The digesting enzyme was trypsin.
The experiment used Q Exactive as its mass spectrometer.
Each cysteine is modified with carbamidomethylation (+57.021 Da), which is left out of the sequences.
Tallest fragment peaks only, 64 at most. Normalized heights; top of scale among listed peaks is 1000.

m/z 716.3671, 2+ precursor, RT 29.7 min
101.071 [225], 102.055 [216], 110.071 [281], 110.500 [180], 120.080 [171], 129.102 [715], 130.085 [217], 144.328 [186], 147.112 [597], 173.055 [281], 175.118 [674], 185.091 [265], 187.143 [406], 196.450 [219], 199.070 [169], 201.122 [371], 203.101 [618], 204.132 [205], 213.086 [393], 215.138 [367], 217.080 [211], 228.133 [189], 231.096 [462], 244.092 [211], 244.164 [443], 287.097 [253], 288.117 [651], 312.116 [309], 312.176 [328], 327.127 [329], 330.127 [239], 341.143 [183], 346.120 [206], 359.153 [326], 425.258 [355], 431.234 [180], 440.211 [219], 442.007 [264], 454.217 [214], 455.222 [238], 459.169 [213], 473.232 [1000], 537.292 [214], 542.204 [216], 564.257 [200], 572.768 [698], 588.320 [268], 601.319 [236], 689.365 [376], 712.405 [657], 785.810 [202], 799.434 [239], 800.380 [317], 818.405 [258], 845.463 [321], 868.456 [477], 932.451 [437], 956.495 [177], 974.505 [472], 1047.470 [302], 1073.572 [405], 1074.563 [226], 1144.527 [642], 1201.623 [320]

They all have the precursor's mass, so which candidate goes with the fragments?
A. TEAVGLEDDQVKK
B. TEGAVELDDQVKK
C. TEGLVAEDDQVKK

Candidate B: TEGAVELDDQVKK.

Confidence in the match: high
Peak labels:
ion	m/z
immonium Q	101.071
immonium E	102.055
y(1)-H2O	129.102
y(1)-NH3	130.085
y(1)	147.112
a(2)	203.101
b(2)-H2O	213.086
internal GAV	228.133
b(2)	231.096
b(3)	288.117
b(4)-H2O	341.143
b(4)	359.153
b(5)-H2O	440.211
y(9)++	537.292
y(11)++	601.319
y(7)	845.463
y(8)-H2O	956.495
y(8)	974.505
y(9)	1073.572
y(11)	1201.623